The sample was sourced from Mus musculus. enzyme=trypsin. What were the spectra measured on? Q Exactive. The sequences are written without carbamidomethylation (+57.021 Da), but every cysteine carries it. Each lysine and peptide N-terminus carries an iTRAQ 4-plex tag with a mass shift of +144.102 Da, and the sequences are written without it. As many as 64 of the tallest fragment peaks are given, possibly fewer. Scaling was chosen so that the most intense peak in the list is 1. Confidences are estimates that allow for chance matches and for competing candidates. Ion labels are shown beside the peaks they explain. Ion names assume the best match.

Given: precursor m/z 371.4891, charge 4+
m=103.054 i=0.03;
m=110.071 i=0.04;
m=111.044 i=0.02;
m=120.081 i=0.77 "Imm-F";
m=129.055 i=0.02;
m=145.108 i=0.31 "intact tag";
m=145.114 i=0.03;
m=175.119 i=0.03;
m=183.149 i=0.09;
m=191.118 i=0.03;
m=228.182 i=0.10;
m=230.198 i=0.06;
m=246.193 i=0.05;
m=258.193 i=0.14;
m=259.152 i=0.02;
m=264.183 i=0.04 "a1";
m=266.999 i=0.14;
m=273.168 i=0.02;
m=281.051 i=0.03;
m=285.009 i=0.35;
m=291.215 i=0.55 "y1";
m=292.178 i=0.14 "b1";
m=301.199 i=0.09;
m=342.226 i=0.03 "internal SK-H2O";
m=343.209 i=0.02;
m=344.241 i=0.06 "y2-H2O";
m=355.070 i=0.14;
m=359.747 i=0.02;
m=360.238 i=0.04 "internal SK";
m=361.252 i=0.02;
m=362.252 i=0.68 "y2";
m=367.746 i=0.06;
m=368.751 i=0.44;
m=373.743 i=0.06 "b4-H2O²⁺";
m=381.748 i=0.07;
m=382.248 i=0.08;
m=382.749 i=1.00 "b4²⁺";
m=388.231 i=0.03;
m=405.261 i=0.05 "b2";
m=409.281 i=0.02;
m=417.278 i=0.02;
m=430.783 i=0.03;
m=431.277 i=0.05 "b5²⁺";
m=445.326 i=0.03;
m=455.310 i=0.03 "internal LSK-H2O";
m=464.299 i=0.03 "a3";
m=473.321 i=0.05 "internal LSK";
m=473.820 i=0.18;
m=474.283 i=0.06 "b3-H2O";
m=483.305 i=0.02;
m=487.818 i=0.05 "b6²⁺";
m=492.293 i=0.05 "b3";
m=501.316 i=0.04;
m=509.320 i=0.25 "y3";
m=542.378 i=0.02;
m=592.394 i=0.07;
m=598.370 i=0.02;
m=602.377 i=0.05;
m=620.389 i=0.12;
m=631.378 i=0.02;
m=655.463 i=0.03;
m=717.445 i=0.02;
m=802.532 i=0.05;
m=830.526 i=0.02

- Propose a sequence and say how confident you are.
  FLSKPIFAK
Confidence: high

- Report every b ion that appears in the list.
  b1, b2, b3, b4, b5 and b6.

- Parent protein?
  Glutathione S-transferase Mu 2 (Gstm2, P15626), residues 203 to 211.